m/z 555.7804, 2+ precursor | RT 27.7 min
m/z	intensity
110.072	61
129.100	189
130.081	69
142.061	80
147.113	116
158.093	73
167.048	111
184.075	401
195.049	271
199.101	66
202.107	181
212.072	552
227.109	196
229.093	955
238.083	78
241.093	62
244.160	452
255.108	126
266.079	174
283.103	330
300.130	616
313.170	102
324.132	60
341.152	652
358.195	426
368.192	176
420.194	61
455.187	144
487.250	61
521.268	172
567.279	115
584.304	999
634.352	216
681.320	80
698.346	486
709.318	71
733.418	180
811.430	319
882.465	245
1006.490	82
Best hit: NNALNPENPK
Assignment confidence: 99%
Lower-ranked matches: none in contention
Modified residues: none | Formula: C46H75N15O17 | Monoisotopic mass: 1109.5465 Da | Mass error: -0.3 ppm | Bond coverage: 6 of 9 | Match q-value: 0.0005 | Stretches of unproven order: E7-P9
Ion assignments: 584.304 (y5), 229.093 (b2), 300.130 (b3), 698.346 (y6), 283.103 (b3-NH3), 811.430 (y7), 882.465 (y8), 455.187 (internal NPEN), 147.113 (y1), 567.279 (y5-NH3), 681.320 (y6-NH3), 487.250 (y4)

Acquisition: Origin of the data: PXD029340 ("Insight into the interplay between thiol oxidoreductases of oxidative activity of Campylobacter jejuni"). Source species: Campylobacter jejuni subsp. jejuni 81116. Recorded for this sample: strain: 81116; genome: CP000814; material: cells; extract: periplasmic proteins (osmotic shock, TCA precipitation); medium: BHI with 5% fetal bovine serum; time: 16-18 h; setting: microaerobic, 37 °C. Proteins were digested with trypsin. Data were collected on Q Exactive.